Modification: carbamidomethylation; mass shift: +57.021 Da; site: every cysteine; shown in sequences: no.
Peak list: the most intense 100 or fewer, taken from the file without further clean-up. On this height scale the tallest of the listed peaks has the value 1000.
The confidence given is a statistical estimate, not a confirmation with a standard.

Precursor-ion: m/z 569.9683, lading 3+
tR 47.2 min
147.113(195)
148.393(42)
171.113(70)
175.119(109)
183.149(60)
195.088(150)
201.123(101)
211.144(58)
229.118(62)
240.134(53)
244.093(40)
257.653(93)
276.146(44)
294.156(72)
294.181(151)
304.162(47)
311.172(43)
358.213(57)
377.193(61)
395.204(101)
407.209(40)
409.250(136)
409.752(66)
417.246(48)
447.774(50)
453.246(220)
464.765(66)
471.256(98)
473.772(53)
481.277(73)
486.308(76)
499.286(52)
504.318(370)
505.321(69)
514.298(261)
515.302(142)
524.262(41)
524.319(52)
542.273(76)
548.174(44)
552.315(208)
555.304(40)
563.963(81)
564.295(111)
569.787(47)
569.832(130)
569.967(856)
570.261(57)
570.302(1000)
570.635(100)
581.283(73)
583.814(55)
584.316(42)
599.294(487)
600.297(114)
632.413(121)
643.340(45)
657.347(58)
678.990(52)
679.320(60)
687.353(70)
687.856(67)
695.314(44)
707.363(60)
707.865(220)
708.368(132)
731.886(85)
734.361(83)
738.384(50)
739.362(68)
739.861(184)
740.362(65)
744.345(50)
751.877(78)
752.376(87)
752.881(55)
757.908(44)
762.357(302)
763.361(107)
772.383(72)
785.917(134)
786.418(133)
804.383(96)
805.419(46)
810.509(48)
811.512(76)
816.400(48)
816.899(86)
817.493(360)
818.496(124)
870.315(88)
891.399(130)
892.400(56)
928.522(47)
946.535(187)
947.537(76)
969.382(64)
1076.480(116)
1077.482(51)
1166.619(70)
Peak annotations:
147.113  y1 +K
294.181  y2 +F
504.318  y4 +PL
632.413  y5 +K
817.493  y7 +GQ
409.250  y7(2+)
946.535  y8 +E
473.772  y8(2+)
555.304  y9(2+) +Y
1166.619  y10 +G
583.814  y10(2+)
657.347  y11(2+) +F
785.917  y14(2+) +GVT
195.088  b2 +HG
294.156  b3 +V
395.204  b4 +T
542.273  b5 +F
599.294  b6 +G
762.357  b7 +Y
891.399  b8 +E
1076.480  b10 +GQ
707.865  b13(2+) +KPL
486.308  y4-18
928.522  y8-18
464.765  y8-18(2+)
276.146  b3-18
377.193  b4-18
524.262  b5-18
581.283  b6-18
744.345  b7-18
772.383  b14-18(2+)
734.361  a7
563.963  p-18(3+)
564.295  p-17(3+)
569.967  p(3+)
183.149  internal-PL-28
201.123  internal-VT
211.144  internal-PL
358.213  internal-PLF
409.752  y7(2+) M+1
505.321  y4 M+1
570.302  p(3+) M+1
570.635  p(3+) M+2
584.316  y10(2+) M+1
600.297  b6 M+1
708.368  b13(2+) M+1
763.361  b7 M+1
786.418  y14(2+) M+1
818.496  y7 M+1
892.400  b8 M+1
947.537  y8 M+1
1077.482  b10 M+1
Proposed peptide: HGVTFGYEGQKPLFK
How sure: 99%
Modified residues: none
Elemental formula: C81H118N20O21
Share of listed intensity explained: 67%
Backbone bonds with an ion: 12 of 14
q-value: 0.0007
Precursor neutral mass: 1706.883 Da

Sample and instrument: The biological source of the sample is Cricetulus griseus. Enzymatic digestion was performed using trypsin. MS instrument: Orbitrap Eclipse | fragmentation: HCD.